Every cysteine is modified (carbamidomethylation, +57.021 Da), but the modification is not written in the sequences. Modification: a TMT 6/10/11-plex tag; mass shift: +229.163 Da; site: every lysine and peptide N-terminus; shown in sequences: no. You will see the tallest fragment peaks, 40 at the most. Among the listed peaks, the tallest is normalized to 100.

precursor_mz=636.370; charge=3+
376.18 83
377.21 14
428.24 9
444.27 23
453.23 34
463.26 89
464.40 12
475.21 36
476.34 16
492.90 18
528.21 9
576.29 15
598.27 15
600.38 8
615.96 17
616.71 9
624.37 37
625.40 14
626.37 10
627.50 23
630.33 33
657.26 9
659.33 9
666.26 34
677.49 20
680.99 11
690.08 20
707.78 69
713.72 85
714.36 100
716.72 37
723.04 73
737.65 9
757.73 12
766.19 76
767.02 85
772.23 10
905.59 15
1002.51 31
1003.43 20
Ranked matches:
1) LQTSLTEPMTLSK (almost certain)
Formula: C78[13C]8H149N17[15N]2O26S; Theoretical neutral mass: 1906.0851 Da; Explained intensity: 51%; Cleavages seen: 5 of 12
Peak assignments: {"y1": 376.18, "y2": 463.26, "y3": 576.29, "y4": 677.49, "y6": 905.59, "y6++": 453.23, "b7": 1002.51, "b10++": 666.26, "b11++": 723.04, "b12++": 766.19, "y6-H2O++": 444.27, "b6-H2O++": 428.24, "b7-H2O++": 492.90, "b10-H2O++": 657.26, "b9++ or y9-H2O++": 615.96, "b4 or y4-H2O": 659.33, "parent-H2O+++": 630.33, "y1 isotope": 377.21, "y2 isotope": 464.40, "b7 isotope": 1003.43}

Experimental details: The study's record names Homo sapiens and Mus musculus. Conditions of this sample: material: hippocampus; tmt channels: Ubqln2 knockout and wild type littermates mixed; method: TMT10-plex SPS-MS3, Orbitrap Fusion; fraction: 2. Protease used: trypsin. MS2 fragmentation method: CID. MS2 resolution: low (0.5 m/z tolerance).